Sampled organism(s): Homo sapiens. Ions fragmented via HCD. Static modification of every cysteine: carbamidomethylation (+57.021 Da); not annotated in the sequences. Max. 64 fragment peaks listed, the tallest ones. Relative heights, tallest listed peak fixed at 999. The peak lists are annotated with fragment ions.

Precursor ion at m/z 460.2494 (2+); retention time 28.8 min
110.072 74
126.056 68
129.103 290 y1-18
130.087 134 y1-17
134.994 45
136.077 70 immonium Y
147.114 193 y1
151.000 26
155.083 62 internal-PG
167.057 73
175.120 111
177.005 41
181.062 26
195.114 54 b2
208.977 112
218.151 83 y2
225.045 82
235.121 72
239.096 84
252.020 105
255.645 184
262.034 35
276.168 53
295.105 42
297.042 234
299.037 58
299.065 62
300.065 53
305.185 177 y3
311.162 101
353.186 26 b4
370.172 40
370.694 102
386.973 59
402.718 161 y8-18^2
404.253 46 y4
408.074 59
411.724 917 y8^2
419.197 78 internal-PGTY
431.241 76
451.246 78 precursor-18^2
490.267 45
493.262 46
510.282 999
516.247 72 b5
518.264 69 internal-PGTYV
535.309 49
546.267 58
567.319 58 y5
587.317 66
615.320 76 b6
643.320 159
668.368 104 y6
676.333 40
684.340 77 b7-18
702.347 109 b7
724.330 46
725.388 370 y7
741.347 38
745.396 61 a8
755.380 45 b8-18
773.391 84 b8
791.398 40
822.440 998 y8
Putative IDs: {"PPGTYVSAK": "near certain"}
Modifications: none; Bond coverage: 8 of 8; Source protein: Tumor necrosis factor receptor superfamily member 3 (LTBR, P36941); Protein positions: 63-71; Measured neutral mass: 918.484 Da; Residues whose order the peaks leave open: none